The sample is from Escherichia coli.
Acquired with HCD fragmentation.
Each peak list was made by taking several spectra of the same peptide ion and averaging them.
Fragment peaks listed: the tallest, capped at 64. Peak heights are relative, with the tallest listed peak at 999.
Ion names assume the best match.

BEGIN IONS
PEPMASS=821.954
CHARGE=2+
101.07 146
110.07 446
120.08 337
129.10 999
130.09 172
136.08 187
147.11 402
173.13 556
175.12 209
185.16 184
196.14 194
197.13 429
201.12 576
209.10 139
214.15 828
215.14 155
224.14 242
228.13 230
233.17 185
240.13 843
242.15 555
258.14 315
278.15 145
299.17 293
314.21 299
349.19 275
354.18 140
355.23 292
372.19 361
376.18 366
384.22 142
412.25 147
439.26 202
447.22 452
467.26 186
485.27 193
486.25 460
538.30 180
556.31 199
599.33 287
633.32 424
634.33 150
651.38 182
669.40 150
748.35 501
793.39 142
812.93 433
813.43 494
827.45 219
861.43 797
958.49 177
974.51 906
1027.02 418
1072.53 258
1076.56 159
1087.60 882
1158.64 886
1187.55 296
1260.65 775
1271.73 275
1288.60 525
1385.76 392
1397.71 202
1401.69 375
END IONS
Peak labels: 129.10 = y1-H2O, 130.09 = y1-NH3, 147.11 = y1, 228.13 = NL internal, 240.13 = b2-H2O, 258.14 = b2, 299.17 = NLA internal, 354.18 = b3-H2O, 372.19 = b3, 376.18 = y3, 412.25 = NLAL internal, 447.22 = y4, 467.26 = b4-H2O, 485.27 = b4, 538.30 = b5-H2O, 556.31 = b5, 633.32 = y6, 651.38 = b6-H2O, 669.40 = b6, 748.35 = y7, 861.43 = y8, 974.51 = y9, 1087.60 = y10, 1158.64 = y11, 1271.73 = y12, 1385.76 = y13
Likeliest peptide: EKNLALLLDSVANDK
P(correct): 99%
Alternatives: -
Modifications: none; Chemical formula: C71H123N19O25; Monoisotopic mass: 1641.8938 Da; Protein: Cytosol non-specific dipeptidase (pepD, P15288); Location: 295-309; Taxon: Escherichia coli; Order not fixed by the main ion series: E1-K2, S10-V11, N13-D14